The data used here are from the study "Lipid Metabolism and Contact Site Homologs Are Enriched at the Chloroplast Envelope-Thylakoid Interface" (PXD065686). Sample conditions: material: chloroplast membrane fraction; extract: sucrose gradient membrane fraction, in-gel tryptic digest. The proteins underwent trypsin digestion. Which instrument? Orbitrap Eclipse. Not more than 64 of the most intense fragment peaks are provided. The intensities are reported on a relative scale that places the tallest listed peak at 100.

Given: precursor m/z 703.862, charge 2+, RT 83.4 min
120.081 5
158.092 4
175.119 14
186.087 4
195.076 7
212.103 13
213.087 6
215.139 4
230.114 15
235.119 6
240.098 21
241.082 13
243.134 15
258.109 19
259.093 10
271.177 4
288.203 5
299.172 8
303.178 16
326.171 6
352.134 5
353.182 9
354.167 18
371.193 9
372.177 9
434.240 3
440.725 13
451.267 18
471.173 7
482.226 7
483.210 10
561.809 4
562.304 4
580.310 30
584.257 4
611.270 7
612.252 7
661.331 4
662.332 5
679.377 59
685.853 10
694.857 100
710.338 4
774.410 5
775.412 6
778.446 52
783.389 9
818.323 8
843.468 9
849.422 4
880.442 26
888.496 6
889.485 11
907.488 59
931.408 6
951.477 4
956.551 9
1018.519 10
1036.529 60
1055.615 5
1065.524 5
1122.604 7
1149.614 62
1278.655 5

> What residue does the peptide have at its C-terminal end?
R = arginine.

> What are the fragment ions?
y1-NH3 = 158.092, y1 = 175.119, int. EL-CO = 215.139, a2 = 230.114, b2-H2O = 240.098, b2-NH3 = 241.082, int. EL = 243.134, b2 = 258.109, int. EE = 259.093, y2-NH3 = 271.177, y2 = 288.203, b3-H2O = 353.182, b3-NH3 = 354.167, b3 = 371.193, int. ELE = 372.177, y3-NH3 = 434.240, y3 = 451.267, b4-H2O = 482.226, b4-NH3 = 483.210, y4-H2O = 562.304, y4 = 580.310, b5-H2O = 611.270, b5-NH3 = 612.252, y5 = 679.377, p-H2O^2 = 694.857, b6-H2O = 710.338, y6 = 778.446, y7-H2O = 889.485, y7 = 907.488, y8-H2O = 1018.519, y8 = 1036.529, y9 = 1149.614, y10 = 1278.655

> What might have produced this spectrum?
1. QELEEVVEYLR - 99%
Probable second peptide in the scan: ISM(+15.99)PEEDLLNAPGETYSVK, charge 3, m/z 703.67; its peaks: y7 = 783.389, b7 = 818.323, y8 = 880.442, b8 = 931.408, y9 = 951.477, y10 = 1065.524